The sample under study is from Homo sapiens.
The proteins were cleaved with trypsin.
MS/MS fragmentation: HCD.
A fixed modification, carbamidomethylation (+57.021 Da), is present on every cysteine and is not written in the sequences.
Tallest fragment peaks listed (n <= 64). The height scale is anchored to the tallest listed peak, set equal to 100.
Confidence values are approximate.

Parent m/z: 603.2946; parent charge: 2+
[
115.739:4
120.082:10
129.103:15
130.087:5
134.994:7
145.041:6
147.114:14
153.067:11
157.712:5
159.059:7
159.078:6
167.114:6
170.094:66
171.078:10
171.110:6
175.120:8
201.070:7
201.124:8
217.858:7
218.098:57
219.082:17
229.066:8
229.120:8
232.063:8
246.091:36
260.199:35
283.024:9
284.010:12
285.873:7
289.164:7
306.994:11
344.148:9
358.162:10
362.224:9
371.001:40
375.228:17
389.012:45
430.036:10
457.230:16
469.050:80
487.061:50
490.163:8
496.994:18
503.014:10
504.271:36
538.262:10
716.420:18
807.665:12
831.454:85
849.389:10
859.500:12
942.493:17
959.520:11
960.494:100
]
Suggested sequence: NMQ(deam)DLVEDLK (prob. 99%)
PTMs: deamidation on Q3 | Formula: C50H84N12O20S | Bonds covered: 7 of 9 | Observed mass: 1204.575 Da
What each peak is: 129.103 = y1-H2O; 130.087 = y1-NH3; 147.114 = y1; 201.124 = internal DL-CO; 218.098 = a2; 229.066 = b2-NH3; 229.120 = internal DL; 246.091 = b2; 260.199 = y2; 344.148 = internal VED; 358.162 = internal Q(deam)DL; 375.228 = y3; 457.230 = internal Q(deam)DLV; 490.163 = b4; 504.271 = y4; 716.420 = y6; 831.454 = y7; 942.493 = y8-H2O; 960.494 = y8